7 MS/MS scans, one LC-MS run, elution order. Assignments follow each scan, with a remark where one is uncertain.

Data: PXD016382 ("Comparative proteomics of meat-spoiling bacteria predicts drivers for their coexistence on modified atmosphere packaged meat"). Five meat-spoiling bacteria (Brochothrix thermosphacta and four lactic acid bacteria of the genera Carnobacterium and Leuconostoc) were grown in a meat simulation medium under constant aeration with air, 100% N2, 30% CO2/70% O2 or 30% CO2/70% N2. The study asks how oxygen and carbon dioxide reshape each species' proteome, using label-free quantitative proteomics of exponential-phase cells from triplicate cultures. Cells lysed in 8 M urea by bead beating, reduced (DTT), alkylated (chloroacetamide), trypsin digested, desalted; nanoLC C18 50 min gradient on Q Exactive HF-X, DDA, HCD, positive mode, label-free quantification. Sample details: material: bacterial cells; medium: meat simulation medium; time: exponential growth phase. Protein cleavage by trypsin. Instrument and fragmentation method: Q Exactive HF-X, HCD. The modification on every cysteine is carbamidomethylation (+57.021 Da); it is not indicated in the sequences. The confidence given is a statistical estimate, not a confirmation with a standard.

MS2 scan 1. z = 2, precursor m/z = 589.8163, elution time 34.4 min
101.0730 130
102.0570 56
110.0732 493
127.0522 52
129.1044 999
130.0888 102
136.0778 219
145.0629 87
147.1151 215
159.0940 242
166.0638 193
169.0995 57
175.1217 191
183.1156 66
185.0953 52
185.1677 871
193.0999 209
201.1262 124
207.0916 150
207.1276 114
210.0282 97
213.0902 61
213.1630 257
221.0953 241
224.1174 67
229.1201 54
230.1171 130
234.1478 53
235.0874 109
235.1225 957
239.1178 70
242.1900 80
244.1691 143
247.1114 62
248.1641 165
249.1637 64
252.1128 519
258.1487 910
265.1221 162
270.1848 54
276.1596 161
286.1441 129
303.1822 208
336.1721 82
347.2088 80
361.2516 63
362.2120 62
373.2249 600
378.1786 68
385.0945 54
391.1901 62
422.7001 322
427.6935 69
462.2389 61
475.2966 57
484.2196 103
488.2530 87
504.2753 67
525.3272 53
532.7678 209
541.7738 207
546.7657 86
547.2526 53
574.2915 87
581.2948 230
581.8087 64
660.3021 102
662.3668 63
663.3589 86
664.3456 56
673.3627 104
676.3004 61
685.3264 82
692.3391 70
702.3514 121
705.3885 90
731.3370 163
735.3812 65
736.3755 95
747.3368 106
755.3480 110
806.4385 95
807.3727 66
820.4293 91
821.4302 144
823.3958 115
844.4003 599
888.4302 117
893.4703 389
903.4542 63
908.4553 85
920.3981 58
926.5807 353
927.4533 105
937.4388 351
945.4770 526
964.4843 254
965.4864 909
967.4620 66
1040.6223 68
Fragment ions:
147.12  y1
276.16  y2
391.19  y3
504.28  y4
823.40  y7
937.44  y8
242.19  b2
129.10  y1-18
130.09  y1-17
258.15  y2-18
102.06  immonium E
Best match: IKNGFDIDEK
Certainty: 0.90
Mods: none; Mass error: +17.1 ppm; Matched intensity: 17%; Protein match: Uncharacterized protein (CNY62_02905, A0A291BW23); Taxon: Brochothrix thermosphacta; Order not shown by the fragments: I1-K2, G4-D6
Likely also present: VIGSGTSLDTAR [z=2] - y1 175.12, b2 213.16, b3 270.18, y3 347.21, y4 462.24, y8 820.43, y10 964.48

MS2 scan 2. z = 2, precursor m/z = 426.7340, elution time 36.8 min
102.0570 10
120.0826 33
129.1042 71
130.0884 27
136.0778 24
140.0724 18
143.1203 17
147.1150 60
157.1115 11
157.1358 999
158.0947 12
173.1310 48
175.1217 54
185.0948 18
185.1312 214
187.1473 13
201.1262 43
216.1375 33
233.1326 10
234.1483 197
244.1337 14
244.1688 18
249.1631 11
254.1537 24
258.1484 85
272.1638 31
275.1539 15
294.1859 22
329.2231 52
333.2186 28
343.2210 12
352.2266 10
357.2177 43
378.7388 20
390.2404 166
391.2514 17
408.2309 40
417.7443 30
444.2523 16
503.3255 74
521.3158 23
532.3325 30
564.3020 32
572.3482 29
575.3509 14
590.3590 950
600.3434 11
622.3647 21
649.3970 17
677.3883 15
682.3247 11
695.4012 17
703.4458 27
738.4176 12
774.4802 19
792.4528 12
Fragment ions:
147.12  y1
294.19  y2
408.23  y3
521.32  y4
622.36  y5
129.10  y1-18
130.09  y1-17
102.06  a1
120.08  immonium F
Best match: ETTLNFK
Certainty: 0.90
Mods: none; Mass error: +17.1 ppm; Matched intensity: 8%; Protein match: D-alanine--D-alanyl carrier protein ligase (dltA, A0A1D2LZF9); Taxon: Brochothrix thermosphacta; Order not shown by the fragments: E1-T2

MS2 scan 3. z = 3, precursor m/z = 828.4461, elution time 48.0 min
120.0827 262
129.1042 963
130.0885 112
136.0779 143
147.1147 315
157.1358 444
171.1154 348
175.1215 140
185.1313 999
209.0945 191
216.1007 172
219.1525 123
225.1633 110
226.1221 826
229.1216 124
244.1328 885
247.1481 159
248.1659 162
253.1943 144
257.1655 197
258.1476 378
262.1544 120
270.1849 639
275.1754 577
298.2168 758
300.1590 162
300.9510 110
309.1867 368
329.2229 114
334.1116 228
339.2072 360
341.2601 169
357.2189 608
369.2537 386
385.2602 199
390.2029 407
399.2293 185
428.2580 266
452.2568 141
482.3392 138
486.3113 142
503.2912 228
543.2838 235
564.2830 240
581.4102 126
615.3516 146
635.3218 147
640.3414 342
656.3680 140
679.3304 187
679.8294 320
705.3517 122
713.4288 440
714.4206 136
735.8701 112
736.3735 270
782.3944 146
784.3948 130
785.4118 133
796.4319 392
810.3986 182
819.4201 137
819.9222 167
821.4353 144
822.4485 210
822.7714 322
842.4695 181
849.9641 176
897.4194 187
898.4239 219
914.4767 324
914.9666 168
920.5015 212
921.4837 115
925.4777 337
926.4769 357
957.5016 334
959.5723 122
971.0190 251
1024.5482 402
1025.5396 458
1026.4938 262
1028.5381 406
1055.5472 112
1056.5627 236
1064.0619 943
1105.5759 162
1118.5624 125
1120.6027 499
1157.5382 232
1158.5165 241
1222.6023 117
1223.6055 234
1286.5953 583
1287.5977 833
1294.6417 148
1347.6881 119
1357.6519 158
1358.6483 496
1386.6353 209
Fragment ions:
147.11  y1
275.18  y2
390.20  y3
503.29  y4
713.43  y6
842.47  y7
957.50  y8
1056.56  y9
849.96  y15(2+)
914.48  y16(2+)
971.02  y17(2+)
1028.54  y18(2+)
1064.06  y19(2+)
1120.60  y20(2+)
244.13  b2
357.22  b3
428.26  b4
543.28  b5
656.37  b6
785.41  b7
821.44  b15(2+)
129.10  y1-18
130.09  y1-17
257.17  y2-18
258.15  y2-17
1055.55  y19-17(2+)
226.12  b2-18
339.21  b3-18
925.48  b17-18(2+)
329.22  a3
822.45  p-18(3+)
822.77  p-17(3+)
300.16  int IAD
Best match: DKIADIEGLETNKVDEPIIDQK
Certainty: 0.99
Mods: none; Mass error: +14.6 ppm; Matched intensity: 42%; Order not shown by the fragments: D1-K2, G8-K13, P17-I18
Likely also present: VAVVEMQDFAGGTSSR [z=2] - b2 171.12, y1 175.12, y2 262.15, b3 270.18, b4 369.25, y6 564.28, y7 635.32, y8 782.39, y9 897.42

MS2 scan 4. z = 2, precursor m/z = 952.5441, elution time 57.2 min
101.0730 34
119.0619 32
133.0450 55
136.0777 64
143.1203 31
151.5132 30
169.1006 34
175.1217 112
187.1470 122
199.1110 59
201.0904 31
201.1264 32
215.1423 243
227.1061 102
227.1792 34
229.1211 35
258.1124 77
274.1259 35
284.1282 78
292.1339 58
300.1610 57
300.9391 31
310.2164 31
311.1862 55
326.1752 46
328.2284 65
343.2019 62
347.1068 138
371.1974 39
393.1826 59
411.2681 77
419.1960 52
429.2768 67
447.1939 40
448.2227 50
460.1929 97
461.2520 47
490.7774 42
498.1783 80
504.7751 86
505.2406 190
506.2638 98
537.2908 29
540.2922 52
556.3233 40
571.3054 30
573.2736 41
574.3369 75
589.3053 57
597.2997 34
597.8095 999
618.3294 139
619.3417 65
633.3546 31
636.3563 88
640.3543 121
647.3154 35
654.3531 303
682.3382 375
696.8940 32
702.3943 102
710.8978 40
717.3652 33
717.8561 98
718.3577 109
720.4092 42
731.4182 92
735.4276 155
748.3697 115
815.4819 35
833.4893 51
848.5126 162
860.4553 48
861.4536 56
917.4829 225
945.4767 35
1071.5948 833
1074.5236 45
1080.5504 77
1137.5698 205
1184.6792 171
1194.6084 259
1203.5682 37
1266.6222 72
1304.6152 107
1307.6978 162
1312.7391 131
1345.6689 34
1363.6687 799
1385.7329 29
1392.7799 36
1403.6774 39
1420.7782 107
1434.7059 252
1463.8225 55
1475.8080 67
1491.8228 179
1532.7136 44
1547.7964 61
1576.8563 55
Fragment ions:
175.12  y1
647.32  y5
748.37  y6
861.45  y7
1071.59  y9
1184.68  y10
1312.74  y11
1475.81  y12
1576.86  y13
215.14  b2
328.23  b3
429.28  b4
720.41  b6
833.49  b7
310.22  b3-18
411.27  b4-18
574.34  b5-18
702.39  b6-18
815.48  b7-18
187.15  a2
393.18  int TYQ
101.07  immonium Q
136.08  immonium Y
Best match: TIITYQLPLITSQQER
Certainty: 0.99
Mods: none; Mass error: +16.9 ppm; Matched intensity: 25%; Protein match: Insulinase family protein (BTBSAS_30147, A0A1D2LKA1); Taxon: Brochothrix thermosphacta; Order not shown by the fragments: T1-I2, P8-L9, S12-E15

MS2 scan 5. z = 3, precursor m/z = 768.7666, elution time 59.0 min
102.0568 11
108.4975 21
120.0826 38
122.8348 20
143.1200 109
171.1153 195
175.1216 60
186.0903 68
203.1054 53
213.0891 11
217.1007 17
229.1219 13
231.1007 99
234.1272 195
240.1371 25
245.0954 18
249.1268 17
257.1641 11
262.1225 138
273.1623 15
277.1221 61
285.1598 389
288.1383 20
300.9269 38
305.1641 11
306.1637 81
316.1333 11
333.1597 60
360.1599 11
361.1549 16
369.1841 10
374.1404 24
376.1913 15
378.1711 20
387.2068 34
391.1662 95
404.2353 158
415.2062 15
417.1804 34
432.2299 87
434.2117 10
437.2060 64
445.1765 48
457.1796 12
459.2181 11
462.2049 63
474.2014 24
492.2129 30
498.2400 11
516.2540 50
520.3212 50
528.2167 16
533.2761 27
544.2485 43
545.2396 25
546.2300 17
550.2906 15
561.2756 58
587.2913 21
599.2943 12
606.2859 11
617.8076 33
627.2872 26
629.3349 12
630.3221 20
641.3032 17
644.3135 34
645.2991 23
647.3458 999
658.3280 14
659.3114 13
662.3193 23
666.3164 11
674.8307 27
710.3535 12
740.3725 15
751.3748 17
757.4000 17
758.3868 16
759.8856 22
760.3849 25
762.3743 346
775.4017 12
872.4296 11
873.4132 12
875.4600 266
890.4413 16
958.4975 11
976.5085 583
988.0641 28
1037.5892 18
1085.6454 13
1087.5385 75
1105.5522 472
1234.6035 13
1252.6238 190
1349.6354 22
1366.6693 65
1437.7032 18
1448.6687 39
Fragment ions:
520.32  y4
1085.65  y9
988.06  y17(2+)
1037.59  y18(2+)
231.10  b2
213.09  b2-18
369.18  b4-18
203.11  a2
102.06  immonium E
Best match: TEVGSENILYLHTTLIPYIK
Certainty: 0.60
Likely also present: VANFETLDPLMMR [z=2] - b2 171.12, y1 175.12, b3 285.16, y2 306.16, b4 432.23, y3 437.21, y4 550.29, b5 561.28, y5 647.35, b6 662.32, y6 762.37, y7 875.46, b8 890.44, y8 976.51, y9 1105.55, y10 1252.62, y11 1366.67, y12 1437.70

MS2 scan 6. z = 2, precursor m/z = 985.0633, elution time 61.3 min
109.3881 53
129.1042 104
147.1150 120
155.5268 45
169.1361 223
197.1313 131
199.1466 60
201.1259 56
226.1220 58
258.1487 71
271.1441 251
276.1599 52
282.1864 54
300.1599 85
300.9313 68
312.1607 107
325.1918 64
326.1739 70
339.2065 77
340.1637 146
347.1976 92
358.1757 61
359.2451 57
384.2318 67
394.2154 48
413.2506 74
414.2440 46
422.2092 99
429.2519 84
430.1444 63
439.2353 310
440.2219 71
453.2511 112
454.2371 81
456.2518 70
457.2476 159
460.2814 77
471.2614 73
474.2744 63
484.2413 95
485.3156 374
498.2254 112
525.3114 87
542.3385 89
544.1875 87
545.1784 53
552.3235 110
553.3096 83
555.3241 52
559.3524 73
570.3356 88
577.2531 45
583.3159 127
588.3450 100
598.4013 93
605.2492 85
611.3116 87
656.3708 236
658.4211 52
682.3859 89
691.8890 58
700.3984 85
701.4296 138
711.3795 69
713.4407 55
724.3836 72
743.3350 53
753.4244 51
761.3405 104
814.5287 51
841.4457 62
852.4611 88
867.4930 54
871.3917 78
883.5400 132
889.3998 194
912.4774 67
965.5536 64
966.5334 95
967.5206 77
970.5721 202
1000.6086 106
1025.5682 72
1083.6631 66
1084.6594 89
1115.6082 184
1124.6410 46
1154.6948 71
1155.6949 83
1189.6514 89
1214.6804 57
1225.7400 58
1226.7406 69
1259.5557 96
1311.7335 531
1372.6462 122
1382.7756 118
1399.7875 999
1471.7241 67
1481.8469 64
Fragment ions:
147.12  y1
276.16  y2
559.35  y5
658.42  y6
1189.65  y11
1399.79  y13
700.40  y13(2+)
201.13  b2
414.24  b4
471.26  b5
570.34  b6
867.49  b9
129.10  y1-18
258.15  y2-18
970.57  y9-17
1382.78  y13-17
691.89  y13-17(2+)
1481.85  y14-17
282.19  b3-18
453.25  b5-18
454.24  b5-17
552.32  b6-18
553.31  b6-17
542.34  a6
271.14  int VNG
358.18  int SVNG
Best match: ISVNGVPISDESIVALVEK
Certainty: 0.99
Mods: none; Mass error: +17.3 ppm; Matched intensity: 30%; Order not shown by the fragments: I1-S2, V3-N4, P7-I8, D10-I13, A15-V17

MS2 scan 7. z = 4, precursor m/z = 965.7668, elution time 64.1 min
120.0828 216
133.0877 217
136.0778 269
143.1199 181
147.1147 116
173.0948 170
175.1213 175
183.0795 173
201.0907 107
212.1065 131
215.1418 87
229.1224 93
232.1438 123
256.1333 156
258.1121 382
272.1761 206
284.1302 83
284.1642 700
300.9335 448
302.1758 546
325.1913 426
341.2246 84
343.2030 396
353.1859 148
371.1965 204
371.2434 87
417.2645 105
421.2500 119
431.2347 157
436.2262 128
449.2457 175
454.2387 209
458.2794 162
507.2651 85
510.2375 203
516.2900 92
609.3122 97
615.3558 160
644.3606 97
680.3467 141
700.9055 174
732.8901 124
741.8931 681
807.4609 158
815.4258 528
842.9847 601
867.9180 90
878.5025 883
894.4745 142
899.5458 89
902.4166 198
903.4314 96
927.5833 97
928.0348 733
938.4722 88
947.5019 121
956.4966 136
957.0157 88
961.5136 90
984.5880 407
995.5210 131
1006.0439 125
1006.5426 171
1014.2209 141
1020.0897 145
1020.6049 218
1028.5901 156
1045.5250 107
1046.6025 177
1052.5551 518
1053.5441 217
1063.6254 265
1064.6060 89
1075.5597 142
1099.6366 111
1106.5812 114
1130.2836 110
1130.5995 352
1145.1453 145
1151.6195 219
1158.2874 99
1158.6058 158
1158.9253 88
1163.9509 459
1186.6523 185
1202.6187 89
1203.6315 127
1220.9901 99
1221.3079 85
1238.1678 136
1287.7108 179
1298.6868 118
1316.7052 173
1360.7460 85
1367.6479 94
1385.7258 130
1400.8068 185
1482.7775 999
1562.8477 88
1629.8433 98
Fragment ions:
175.12  y1
417.26  y3
899.55  y8
1028.59  y9
1099.64  y10
1186.65  y11
1287.71  y12
644.36  y12(2+)
1400.81  y13
700.91  y13(2+)
807.46  y15(2+)
842.98  y16(2+)
878.50  y17(2+)
928.03  y18(2+)
984.59  y19(2+)
1020.09  y20(2+)
1063.63  y21(2+)
1145.15  y22(2+)
1238.17  y24(2+)
1106.58  y32(3+)
1130.28  y33(3+)
1163.95  y34(3+)
201.09  b2
258.11  b3
371.20  b4
867.92  b17(2+)
183.08  b2-18
353.19  b4-18
454.24  b5-18
1367.65  b14-18
902.42  b18-18(2+)
173.09  a2
343.20  a4
961.51  p-17(4+)
341.22  int QLV
136.08  immonium Y
Best match: EAGITADYVAGHSLGEYSALVAANVLTSAEAAQLVNKR
Certainty: 0.99
Mods: none; Mass error: +16.3 ppm; Matched intensity: 40%; Protein match: Malonyl CoA-acyl carrier protein transacylase (fabD, A0A1D2KXC7); Taxon: Brochothrix thermosphacta; Order not shown by the fragments: E1-A2, D7-L14, G15-E16, N24-V25, A31-V35, N36-K37
Likely also present: STIFPSFVGTTIAVYDGR [z=2] - y2 232.14, b3 302.18, b4 449.25, y4 510.24, y6 680.35, y8 894.47, y9 995.52, y10 1052.56, y11 1151.62, y12 1298.69, y13 1385.73, y14 1482.78, y15 1629.84